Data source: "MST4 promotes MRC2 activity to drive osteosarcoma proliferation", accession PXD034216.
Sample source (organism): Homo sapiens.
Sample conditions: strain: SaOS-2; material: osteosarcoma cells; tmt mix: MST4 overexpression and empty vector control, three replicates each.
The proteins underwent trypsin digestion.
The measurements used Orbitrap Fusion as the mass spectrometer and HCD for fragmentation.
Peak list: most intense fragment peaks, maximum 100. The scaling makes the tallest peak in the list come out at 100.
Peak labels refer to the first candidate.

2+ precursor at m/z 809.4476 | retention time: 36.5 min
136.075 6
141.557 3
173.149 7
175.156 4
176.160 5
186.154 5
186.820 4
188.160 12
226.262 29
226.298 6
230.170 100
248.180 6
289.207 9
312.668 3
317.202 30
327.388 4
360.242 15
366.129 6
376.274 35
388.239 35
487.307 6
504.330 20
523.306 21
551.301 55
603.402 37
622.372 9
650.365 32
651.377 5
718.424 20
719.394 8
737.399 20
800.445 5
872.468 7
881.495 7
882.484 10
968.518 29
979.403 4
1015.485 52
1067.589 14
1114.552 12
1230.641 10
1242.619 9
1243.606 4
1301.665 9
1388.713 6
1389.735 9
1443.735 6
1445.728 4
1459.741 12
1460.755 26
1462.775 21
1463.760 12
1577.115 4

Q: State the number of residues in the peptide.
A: The peptide has 10 residues.

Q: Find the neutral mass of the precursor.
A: Taking the proton mass 1.00728 off the m/z and then multiplying by 2 gives 1616.881 Da.

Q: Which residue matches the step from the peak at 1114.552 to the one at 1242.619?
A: Gap 128.067: glutamine (Q), residue mass 128.059.

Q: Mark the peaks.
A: 136.08 imm. Y, 230.17 whole tag, 289.21 a1, 317.20 b1, 360.24 a2, 366.13 internal-SYD, 376.27 y1, 388.24 b2, 487.31 y2-NH3, 504.33 y2, 523.31 a3, 551.30 b3, 603.40 y3, 622.37 a4, 650.37 b4, 718.42 y4, 719.39 b5-H2O, 737.40 b5, 800.45 prec-H2O++, 881.50 y5, 968.52 y6, 1015.49 b7, 1067.59 y7, 1114.55 b8, 1230.64 y8, 1242.62 b9, 1301.67 y9

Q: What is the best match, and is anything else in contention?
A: (+229.16)-SAYVSYDVQK(+229.16) (99%)

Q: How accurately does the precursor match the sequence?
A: The expected m/z is 809.4481, making the error -0.6 ppm.

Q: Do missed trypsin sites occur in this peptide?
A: No missed cleavages.